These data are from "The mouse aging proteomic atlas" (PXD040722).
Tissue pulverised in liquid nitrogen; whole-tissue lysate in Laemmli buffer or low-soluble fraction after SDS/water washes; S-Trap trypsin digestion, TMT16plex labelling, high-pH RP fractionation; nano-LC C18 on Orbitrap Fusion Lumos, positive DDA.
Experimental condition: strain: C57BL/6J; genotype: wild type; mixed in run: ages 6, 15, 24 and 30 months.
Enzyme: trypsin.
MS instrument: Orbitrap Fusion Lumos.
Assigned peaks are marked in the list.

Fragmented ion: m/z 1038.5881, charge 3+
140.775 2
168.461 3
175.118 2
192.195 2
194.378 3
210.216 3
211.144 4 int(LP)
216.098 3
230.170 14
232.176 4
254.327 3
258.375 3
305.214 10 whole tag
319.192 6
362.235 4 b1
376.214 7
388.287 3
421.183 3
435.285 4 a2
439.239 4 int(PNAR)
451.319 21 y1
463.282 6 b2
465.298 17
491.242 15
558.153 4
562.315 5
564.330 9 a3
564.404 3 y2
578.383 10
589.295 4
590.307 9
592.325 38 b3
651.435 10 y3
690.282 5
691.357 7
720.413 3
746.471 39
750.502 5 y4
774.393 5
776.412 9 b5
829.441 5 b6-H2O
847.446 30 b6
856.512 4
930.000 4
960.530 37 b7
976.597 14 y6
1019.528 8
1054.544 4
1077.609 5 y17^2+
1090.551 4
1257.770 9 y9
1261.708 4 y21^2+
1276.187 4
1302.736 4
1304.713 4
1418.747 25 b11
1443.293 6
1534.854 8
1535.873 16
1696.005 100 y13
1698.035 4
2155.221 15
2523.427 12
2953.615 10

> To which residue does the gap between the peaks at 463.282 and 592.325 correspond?
A difference of 129.043 is observed; it matches glutamate (E), residue mass 129.043.

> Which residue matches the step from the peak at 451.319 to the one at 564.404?
A gap of 113.085 fits leucine or isoleucine (L/I), residue mass 113.084.

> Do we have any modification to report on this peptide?
Yes - a TMTpro tag on the N-terminus and a TMTpro tag on K24.

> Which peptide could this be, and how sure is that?
[+304.2071]-GTEPSALPFVDPNARPLAPEVSIK[+304.2071] - near certain